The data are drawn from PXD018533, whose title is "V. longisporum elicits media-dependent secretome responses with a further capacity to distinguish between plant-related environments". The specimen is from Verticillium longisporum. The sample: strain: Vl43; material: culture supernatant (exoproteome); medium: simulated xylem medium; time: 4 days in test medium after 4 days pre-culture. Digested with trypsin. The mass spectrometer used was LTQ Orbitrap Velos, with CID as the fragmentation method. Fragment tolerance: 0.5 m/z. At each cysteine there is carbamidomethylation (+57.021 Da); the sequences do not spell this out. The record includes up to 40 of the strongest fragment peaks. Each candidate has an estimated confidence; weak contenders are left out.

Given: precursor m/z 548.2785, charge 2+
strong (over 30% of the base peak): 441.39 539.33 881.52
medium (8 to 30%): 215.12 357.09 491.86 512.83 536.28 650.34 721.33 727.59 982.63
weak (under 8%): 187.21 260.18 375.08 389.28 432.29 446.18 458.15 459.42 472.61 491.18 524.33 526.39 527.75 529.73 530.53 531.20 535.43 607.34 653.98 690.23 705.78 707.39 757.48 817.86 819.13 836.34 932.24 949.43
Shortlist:
* ITCANFELK	almost certain, 99%
Modifications: only the fixed ones
Molecular formula: C48H78N12O15S
Calculated mass: 1094.5430 Da
Error: -0.5 ppm
Intensity explained: 78%
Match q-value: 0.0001
Measured neutral mass: 1094.542 Da
Peak identities: a2 187.21 | b2 215.12 | y2 260.18 | b3-H2O 357.09 | b3 375.08 | y3 389.28 | y7^2 441.39 | b4 446.18 | y8^2 491.86 | y4 536.28 | precursor-H2O^2 539.33 | y5 650.34 | b6-NH3 690.23 | b6 707.39 | y6 721.33 | b7 836.34 | y7 881.52 | b8 949.43 | y8 982.63